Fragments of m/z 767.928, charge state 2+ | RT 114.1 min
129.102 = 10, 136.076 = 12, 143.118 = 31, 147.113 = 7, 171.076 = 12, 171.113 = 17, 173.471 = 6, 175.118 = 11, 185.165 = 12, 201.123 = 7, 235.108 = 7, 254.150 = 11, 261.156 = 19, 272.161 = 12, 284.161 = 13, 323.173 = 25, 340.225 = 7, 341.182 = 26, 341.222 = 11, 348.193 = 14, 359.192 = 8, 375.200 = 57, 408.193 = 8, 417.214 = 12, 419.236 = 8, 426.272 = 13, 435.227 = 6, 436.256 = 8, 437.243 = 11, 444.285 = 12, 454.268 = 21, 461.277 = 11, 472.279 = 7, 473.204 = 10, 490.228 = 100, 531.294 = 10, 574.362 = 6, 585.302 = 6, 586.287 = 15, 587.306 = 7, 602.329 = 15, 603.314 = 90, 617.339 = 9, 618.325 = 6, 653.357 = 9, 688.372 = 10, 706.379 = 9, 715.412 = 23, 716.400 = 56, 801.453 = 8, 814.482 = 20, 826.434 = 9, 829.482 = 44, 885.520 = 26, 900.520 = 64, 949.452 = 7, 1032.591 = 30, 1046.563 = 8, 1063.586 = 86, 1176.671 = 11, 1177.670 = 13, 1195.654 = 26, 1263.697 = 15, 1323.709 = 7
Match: GLTSLYALILN[Deamidated]NNK [90%]; GLTSLYALILNN[Deamidated]NK [10%]
Bond coverage: 12 of 13
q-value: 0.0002
Protein: Asporin (ASPN, A0A8D1VZA0)
Location: 114-127
Measured neutral mass: 1533.841 Da
Peak labels for the first candidate:
- 147.11: y1
- 261.16: y2
- 375.20: y3
- 490.23: y4
- 603.31: y5
- 716.40: y6
- 829.48: y7
- 900.52: y8
- 1063.59: y9
- 1176.67: y10
- 1263.70: y11
- 171.11: b2
- 272.16: b3
- 359.19: b4
- 472.28: b5
- 706.38: b7
- 129.10: y1-H2O
- 473.20: y4-NH3
- 586.29: y5-NH3
- 1046.56: y9-NH3
- 254.15: b3-H2O
- 341.18: b4-H2O
- 454.27: b5-H2O
- 617.34: b6-H2O
- 688.37: b7-H2O
- 801.45: b8-H2O
- 143.12: a2
- 444.29: a5
- 201.12: internal SL
- 235.11: internal YA
- 348.19: internal LYA
- 435.23: internal SLYA
- 461.28: internal LYAL
- 136.08: immonium Y
- 1177.67: y10 isotope

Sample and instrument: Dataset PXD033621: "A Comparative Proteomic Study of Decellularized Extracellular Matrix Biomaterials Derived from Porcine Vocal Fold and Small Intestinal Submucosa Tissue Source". The sample was taken from Sus scrofa. The sample: material: vocal fold; treatment: decellularized. Protease for the digest: trypsin. The instrument used was Orbitrap Fusion.